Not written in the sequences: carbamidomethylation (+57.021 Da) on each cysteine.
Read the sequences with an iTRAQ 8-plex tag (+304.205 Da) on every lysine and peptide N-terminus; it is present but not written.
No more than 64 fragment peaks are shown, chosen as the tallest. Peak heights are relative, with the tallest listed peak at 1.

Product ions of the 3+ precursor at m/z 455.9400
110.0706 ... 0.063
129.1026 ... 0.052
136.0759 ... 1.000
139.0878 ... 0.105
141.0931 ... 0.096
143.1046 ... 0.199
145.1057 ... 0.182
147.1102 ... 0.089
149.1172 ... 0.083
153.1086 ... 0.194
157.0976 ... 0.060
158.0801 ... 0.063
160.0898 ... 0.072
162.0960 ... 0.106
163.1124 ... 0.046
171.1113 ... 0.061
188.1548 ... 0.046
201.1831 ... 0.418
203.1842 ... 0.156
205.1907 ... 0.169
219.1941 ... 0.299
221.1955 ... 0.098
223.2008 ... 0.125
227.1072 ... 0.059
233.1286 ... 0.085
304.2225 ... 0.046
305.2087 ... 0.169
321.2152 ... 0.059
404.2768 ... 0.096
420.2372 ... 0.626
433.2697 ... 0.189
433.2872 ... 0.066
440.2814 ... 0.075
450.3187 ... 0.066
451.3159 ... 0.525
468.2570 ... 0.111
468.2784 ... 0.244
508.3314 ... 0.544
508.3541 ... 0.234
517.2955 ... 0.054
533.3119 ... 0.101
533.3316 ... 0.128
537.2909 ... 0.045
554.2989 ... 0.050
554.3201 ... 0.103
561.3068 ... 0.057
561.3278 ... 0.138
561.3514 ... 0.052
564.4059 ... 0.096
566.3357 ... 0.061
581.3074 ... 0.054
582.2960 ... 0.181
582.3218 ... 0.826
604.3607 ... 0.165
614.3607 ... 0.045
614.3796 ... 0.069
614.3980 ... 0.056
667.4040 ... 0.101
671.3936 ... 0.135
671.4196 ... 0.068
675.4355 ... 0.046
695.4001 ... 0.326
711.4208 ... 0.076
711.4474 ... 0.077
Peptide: DPLAVDK
Posterior probability: 60%
Alternatives: n/a
Observed mass: 1364.798 Da
Ions assigned:
* 451.3159 = y1+
* 566.3357 = y2+
* 420.2372 = b1+
* 517.2955 = b2+

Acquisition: Organism(s): Felis catus. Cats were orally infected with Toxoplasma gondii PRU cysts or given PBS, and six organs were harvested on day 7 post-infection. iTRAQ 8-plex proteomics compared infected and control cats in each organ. Experimental condition: time: 7 days post-infection. enzyme=trypsin. Spectrometer: TripleTOF 5600.